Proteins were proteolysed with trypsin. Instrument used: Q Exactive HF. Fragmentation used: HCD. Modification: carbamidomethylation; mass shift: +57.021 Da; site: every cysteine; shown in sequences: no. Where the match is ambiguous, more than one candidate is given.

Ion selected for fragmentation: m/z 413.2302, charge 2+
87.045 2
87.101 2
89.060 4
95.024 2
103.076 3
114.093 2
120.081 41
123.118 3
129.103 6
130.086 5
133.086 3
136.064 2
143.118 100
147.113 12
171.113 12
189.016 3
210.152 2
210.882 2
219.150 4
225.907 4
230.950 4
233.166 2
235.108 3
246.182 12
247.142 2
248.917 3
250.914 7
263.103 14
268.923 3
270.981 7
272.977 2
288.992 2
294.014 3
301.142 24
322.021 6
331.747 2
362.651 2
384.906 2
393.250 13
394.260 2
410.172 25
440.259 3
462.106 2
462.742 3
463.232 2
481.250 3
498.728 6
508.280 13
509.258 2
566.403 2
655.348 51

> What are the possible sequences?
GLFDFVK [confident]

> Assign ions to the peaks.
120.081 (F immonium), 129.103 (y1-H2O), 130.086 (y1-NH3), 143.118 (a2), 147.113 (y1), 171.113 (b2), 235.108 (int FD-CO), 246.182 (y2), 263.103 (int FD), 393.250 (y3), 410.172 (int FDF), 508.280 (y4), 655.348 (y5)

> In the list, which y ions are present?
y1, y2, y3, y4 and y5.